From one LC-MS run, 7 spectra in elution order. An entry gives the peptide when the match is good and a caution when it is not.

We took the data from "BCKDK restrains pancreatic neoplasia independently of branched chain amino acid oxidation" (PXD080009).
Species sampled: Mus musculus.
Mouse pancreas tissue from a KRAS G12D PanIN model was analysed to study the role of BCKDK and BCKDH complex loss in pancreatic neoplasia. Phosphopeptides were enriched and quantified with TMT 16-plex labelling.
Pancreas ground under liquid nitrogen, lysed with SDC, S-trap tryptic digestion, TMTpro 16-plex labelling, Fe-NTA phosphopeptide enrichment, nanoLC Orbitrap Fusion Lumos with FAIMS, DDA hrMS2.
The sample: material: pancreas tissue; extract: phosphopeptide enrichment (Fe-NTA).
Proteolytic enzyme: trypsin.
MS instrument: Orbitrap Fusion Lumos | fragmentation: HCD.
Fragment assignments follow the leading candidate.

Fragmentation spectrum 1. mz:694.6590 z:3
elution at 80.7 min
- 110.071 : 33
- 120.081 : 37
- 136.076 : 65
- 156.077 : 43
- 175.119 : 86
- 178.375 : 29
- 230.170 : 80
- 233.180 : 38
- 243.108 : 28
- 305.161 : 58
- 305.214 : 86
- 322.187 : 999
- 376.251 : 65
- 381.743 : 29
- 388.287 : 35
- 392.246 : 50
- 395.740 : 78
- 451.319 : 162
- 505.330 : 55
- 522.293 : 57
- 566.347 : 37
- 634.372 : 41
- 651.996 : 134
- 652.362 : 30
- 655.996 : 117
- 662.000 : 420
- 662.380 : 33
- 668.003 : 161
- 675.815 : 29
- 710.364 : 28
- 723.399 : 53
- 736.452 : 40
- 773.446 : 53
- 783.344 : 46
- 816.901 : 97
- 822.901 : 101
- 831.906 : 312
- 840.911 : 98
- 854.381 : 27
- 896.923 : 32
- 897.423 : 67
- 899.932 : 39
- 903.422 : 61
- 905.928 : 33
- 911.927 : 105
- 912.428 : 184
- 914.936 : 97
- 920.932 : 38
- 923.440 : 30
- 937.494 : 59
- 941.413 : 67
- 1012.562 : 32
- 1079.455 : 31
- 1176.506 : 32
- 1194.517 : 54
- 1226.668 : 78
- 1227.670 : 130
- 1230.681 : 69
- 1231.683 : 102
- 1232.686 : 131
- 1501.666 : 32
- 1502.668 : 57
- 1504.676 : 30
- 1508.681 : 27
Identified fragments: 120.081 = immonium F, 175.119 = y1, 305.161 = y2-NH3, 305.214 = cleaved tag, 322.187 = y2, 392.246 = b1, 395.740 = b4++, 505.330 = b2, 522.293 = b7-H3PO4++, 634.372 = b3, 662.000 = p-H3PO4+++, 675.815 = y13-H3PO4++, 710.364 = b11-H3PO4++, 773.446 = b4-NH3, 783.344 = y7, 831.906 = b14-H3PO4++, 854.381 = y8, 941.413 = y9, 1194.517 = y12-H3PO4
Interpretation: [TMTpro]-SLERPSS[Phospho]SASMAGDFR
Probability correct: 65%
Alternative assignments: [TMTpro]-SLERPS[Phospho]SSASMAGDFR [30%]
Same sequence; the site is what is uncertain.
Taxon: Mus musculus

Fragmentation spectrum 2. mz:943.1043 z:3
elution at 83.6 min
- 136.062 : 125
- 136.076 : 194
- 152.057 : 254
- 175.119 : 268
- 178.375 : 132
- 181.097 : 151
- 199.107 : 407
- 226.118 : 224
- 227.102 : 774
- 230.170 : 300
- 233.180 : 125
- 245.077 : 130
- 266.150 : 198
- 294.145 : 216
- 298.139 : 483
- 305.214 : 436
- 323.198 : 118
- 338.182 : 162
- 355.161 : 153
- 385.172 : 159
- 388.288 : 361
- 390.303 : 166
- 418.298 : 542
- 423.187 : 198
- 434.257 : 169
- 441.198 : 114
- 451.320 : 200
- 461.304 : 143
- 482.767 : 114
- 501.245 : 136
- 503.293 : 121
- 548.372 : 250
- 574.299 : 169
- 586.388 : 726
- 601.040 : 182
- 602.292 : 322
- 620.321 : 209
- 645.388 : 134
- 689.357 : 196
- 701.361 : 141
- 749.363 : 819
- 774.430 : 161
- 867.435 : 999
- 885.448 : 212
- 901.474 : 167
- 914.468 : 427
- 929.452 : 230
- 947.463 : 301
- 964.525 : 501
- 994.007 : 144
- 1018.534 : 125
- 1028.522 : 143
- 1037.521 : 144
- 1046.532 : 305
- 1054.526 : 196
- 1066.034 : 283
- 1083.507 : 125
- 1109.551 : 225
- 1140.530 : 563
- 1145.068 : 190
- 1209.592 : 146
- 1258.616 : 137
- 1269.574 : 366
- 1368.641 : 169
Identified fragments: 136.076 = immonium Y, 175.119 = y1, 294.145 = b3-H2O, 298.139 = internal-PEA, 305.214 = cleaved tag, 338.182 = y2, 385.172 = internal-PEAS, 423.187 = b4-H2O, 441.198 = b4, 501.245 = y3, 602.292 = y4, 701.361 = y5, 867.435 = y7-H2O, 885.448 = y7, 994.007 = y15-H3PO4++, 1037.521 = y16-H3PO4++, 1066.034 = y17-H3PO4++, 1083.507 = y9-H3PO4, 1109.551 = y18-H3PO4++, 1140.530 = y10-H3PO4, 1145.068 = y19-H3PO4++, 1209.592 = y20-H3PO4++, 1269.574 = y11-H3PO4, 1368.641 = y12-H3PO4
Interpretation: [Acetyl]-ATPEASGSGEK[TMTpro]VEGS[Phospho]EPSVTYYR
Probability correct: 98%
Theoretical neutral mass: 2826.2922 Da; Precursor error: -0.4 ppm; Bond coverage: 7 of 22; Taxon: Mus musculus; Order not shown by the fragments: A1-E4, A5-E16, P17-S18

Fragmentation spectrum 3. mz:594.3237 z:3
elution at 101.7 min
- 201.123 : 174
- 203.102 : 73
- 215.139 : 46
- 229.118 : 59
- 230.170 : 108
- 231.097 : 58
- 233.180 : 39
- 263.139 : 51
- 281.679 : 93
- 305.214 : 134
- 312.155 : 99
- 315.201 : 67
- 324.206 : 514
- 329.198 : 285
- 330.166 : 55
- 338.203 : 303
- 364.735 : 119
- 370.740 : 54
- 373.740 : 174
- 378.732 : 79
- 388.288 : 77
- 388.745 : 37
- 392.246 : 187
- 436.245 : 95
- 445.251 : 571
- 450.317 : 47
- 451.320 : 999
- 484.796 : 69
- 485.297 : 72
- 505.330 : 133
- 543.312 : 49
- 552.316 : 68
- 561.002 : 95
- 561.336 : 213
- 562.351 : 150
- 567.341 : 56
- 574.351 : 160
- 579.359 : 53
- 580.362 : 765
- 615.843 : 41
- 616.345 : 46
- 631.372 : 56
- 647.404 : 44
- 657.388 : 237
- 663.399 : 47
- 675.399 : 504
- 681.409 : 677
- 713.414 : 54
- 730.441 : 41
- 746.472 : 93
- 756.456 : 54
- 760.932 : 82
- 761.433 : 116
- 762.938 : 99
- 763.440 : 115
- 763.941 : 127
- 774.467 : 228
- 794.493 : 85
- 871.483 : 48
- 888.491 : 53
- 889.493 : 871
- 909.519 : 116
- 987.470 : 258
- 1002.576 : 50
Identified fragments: 201.123 = internal-TV, 203.102 = internal-TE-CO, 215.139 = internal-LT, 229.118 = internal-DL, 231.097 = internal-TE, 281.679 = y2-H2O++, 305.214 = cleaved tag, 312.155 = internal-DLT-H2O, 330.166 = internal-DLT, 388.745 = y4-H2O++, 392.246 = b1, 451.320 = y1, 505.330 = b2, 562.351 = y2-H2O, 574.351 = b3-H3PO4, 580.362 = y2, 663.399 = y3-H2O, 675.399 = b4-H3PO4, 681.409 = y3, 774.467 = b5-H3PO4, 794.493 = y4, 889.493 = b6-H3PO4, 909.519 = y5, 987.470 = b6, 1002.576 = b7-H3PO4
Interpretation: [TMTpro]-SIS[Phospho]TVDLTEK[TMTpro]
Probability correct: 85%
Alternative assignments: [TMTpro]-SIST[Phospho]VDLTEK[TMTpro] [15%]
Same sequence; the site is what is uncertain.
Theoretical neutral mass: 1779.9516 Da; Precursor error: -1.3 ppm; Bond coverage: 7 of 9; Taxon: Mus musculus; Order not shown by the fragments: S3-V5

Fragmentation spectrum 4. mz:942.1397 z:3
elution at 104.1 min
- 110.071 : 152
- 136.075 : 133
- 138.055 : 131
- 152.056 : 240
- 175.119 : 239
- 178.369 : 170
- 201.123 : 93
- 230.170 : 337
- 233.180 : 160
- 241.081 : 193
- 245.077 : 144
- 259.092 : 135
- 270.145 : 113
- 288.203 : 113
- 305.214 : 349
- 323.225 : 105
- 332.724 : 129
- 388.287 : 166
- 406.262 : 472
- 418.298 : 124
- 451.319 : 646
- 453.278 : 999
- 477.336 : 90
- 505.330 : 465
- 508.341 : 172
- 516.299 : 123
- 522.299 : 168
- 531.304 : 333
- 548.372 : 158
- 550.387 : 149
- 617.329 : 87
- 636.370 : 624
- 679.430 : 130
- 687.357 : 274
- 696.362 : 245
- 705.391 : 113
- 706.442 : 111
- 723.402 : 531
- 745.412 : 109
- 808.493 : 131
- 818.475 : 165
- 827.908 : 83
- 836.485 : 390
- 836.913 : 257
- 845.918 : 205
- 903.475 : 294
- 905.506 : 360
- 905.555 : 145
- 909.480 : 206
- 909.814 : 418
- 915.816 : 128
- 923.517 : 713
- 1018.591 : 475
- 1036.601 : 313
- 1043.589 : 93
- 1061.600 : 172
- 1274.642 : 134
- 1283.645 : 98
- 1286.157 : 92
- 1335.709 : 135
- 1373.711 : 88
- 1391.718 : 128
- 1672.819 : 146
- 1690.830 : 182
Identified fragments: 175.119 = y1, 201.123 = internal-SL, 305.214 = cleaved tag, 332.724 = y3++, 406.262 = b1, 453.278 = y6++, 477.336 = a2, 505.330 = b2, 531.304 = y8-H3PO4++, 617.329 = y10-H3PO4++, 636.370 = b3, 696.362 = y12-H3PO4++, 705.391 = b4-H2O, 723.402 = b4, 808.493 = y5, 818.475 = b5-H2O, 836.485 = b5, 845.918 = y15-H3PO4++, 905.506 = b6-H2O, 905.555 = y6, 909.480 = p-H3PO4+++, 909.814 = p-H3PO4+++ M+1, 923.517 = b6, 1018.591 = b7-H2O, 1036.601 = b7, 1061.600 = y8-H3PO4, 1335.709 = b10, 1391.718 = y12-H3PO4, 1690.830 = y15-H3PO4
Interpretation: [TMTpro]-TVMSLSLPSDGTGDSS[Phospho]PGSGK[TMTpro]R
Probability correct: 85%
Alternative assignments: [TMTpro]-TVMSLSLPSDGTGDS[Phospho]SPGSGK[TMTpro]R [15%]
Same sequence; the site is what is uncertain.
Theoretical neutral mass: 2823.3971 Da; Precursor error: +0.1 ppm; Bond coverage: 12 of 21; Taxon: Mus musculus; Order not shown by the fragments: P8-D10, G11-S16, G18-S19, G20-K21

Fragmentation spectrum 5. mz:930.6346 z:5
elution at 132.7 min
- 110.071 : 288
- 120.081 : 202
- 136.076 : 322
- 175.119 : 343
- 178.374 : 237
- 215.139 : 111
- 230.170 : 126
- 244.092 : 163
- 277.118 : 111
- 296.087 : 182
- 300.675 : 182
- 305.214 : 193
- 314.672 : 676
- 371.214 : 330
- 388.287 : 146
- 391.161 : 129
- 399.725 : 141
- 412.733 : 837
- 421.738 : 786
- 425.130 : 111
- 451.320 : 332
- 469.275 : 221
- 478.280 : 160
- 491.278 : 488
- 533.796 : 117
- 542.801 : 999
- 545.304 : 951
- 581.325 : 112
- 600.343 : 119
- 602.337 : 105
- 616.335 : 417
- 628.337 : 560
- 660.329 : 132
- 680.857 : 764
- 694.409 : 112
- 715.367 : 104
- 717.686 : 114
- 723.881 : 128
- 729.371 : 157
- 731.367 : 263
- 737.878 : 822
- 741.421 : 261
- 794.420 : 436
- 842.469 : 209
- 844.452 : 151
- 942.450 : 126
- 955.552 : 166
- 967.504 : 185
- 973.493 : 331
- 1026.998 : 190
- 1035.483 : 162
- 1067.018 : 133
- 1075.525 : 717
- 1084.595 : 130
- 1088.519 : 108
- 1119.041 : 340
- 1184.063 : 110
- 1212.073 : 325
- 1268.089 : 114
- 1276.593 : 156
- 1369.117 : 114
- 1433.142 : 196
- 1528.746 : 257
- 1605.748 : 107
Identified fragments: 110.071 = immonium H, 120.081 = immonium F, 175.119 = y1, 215.139 = internal-LT, 244.092 = internal-EN, 277.118 = internal-EF, 305.214 = cleaved tag, 314.672 = b3++, 371.214 = b4++, 391.161 = internal-FEN, 412.733 = b5-H2O++, 421.738 = b5++, 469.275 = b6-H2O++, 478.280 = b6++, 491.278 = b2, 533.796 = b7-H2O++, 542.801 = b7++, 545.304 = y4, 600.343 = a3, 616.335 = b8++, 628.337 = b3, 660.329 = y5, 680.857 = b9++, 729.371 = b10-NH3++, 731.367 = y6, 737.878 = b10++, 741.421 = b4, 794.420 = b11++, 842.469 = b5, 844.452 = y7, 955.552 = b6, 973.493 = y8, 1026.998 = y18++, 1067.018 = y19-NH3++, 1075.525 = y19++, 1084.595 = b7, 1088.519 = y9, 1119.041 = y20++, 1212.073 = y22++, 1268.089 = y23-NH3++, 1276.593 = y23++, 1433.142 = y26-H3PO4++, 1528.746 = y13
Interpretation: [TMTpro]-GEHLTIEFENLVES[Phospho]DEGESPGSSHRPLTEDEIADLQER
Probability correct: 95%
Theoretical neutral mass: 4648.1415 Da; Precursor error: -1.0 ppm; Bond coverage: 23 of 37; Taxon: Mus musculus; Order not shown by the fragments: G1-E2, V12-D15, G17-E18, G21-R25, P26-E29, L35-E37

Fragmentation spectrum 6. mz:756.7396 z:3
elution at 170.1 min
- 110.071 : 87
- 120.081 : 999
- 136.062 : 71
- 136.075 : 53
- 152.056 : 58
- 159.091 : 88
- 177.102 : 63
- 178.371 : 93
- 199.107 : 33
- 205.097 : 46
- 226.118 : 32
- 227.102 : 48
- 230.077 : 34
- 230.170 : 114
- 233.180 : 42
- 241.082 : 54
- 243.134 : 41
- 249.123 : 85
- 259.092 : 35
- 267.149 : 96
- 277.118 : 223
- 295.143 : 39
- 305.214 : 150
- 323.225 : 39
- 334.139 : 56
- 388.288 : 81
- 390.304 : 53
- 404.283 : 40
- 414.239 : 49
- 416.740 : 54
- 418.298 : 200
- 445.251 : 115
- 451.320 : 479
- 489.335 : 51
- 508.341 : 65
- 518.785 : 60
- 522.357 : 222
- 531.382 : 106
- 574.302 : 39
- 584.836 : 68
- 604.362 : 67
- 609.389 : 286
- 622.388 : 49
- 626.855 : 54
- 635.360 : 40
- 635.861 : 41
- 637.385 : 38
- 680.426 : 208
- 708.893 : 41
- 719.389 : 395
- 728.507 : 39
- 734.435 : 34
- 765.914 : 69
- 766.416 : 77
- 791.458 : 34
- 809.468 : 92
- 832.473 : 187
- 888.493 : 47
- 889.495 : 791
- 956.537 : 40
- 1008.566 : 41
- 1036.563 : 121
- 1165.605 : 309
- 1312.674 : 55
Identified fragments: 120.081 = immonium F, 177.102 = internal-GF-CO, 205.097 = internal-GF, 249.123 = internal-FE-CO, 267.149 = internal-FF-CO, 277.118 = internal-FE, 295.143 = internal-FF, 305.214 = cleaved tag, 334.139 = internal-GFE, 390.304 = a1, 418.298 = b1, 451.320 = y1, 489.335 = b2, 522.357 = y2, 604.362 = b3, 609.389 = y3, 680.426 = y4, 719.389 = b4, 766.416 = y11-H2O++, 791.458 = y5-H2O, 809.468 = y5, 832.473 = b5, 889.495 = b6, 956.537 = y6, 1008.566 = a7, 1036.563 = b7, 1165.605 = b8, 1312.674 = b9
Interpretation: [TMTpro]-LADDLGFEFFEASAK[TMTpro]
Probability correct: 99%
Theoretical neutral mass: 2267.1971 Da; Precursor error: -0.1 ppm; Bond coverage: 14 of 14; Taxon: Mus musculus; Order not shown by the fragments: none

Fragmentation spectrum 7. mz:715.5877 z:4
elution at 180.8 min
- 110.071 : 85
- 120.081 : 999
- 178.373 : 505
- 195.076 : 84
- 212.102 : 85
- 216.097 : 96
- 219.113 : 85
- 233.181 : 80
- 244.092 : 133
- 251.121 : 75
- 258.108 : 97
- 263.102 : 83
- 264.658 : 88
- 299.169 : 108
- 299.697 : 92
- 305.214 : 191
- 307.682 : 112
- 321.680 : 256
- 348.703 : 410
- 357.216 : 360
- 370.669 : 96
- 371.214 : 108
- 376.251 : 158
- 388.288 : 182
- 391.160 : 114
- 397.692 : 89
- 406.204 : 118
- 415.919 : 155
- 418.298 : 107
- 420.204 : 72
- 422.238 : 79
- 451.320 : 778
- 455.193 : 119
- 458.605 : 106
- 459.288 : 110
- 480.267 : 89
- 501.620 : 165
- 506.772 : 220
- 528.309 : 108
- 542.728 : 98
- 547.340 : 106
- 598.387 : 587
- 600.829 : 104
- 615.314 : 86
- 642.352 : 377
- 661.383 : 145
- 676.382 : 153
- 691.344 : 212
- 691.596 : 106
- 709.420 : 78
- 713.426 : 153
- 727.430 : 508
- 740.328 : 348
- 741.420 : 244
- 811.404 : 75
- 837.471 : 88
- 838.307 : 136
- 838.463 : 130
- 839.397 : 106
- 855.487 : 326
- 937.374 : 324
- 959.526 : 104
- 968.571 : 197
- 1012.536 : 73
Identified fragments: 120.081 = immonium F, 216.097 = internal-QS, 219.113 = internal-FA, 244.092 = internal-DQ, 258.108 = internal-QE, 263.102 = internal-FD, 299.697 = y2++, 305.214 = cleaved tag, 376.251 = b1, 391.160 = internal-FDQ, 451.320 = y1, 459.288 = b2-H3PO4, 598.387 = y2, 709.420 = y3-H2O, 727.430 = y3, 740.328 = b4-H3PO4, 837.471 = y4-H2O, 838.307 = b4, 838.463 = y4-NH3, 839.397 = b5-H3PO4, 855.487 = y4, 937.374 = b5, 968.571 = y5
Interpretation: [TMTpro]-AT[Phospho]S[Phospho]NVFAMFDQSQIQEFK[TMTpro]
Probability correct: 99%
Theoretical neutral mass: 2858.3248 Da; Precursor error: -1.1 ppm; Bond coverage: 8 of 17; Order not shown by the fragments: T2-N4, F6-Q13